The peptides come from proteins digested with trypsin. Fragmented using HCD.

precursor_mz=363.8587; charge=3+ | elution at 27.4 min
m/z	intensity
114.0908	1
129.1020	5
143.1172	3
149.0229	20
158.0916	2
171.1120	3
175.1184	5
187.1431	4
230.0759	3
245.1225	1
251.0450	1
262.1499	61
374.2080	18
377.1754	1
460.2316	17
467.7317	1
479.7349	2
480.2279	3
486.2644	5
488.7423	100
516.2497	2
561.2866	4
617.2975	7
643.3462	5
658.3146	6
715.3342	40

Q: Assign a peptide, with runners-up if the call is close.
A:
1. LGGDLTRDSR (prob. 99%)

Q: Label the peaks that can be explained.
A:
488.7423,y9²⁺
262.1499,y2
374.2080,y6²⁺
460.2316,y8²⁺
617.2975,y5-NH3
175.1184,y1
486.2644,DLTR internal
230.0759,GGD internal
480.2279,y9-NH3²⁺
171.1120,b2
143.1172,a2
479.7349,y9-H2O²⁺
516.2497,y4-NH3
158.0916,y1-NH3
245.1225,y2-NH3
377.1754,y3

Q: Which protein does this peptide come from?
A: ATPase MORC2 (MORC2, Q9Y6X9), residues 320 to 329.

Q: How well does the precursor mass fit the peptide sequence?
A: theoretical_mz=363.8598; error=-2.9 ppm.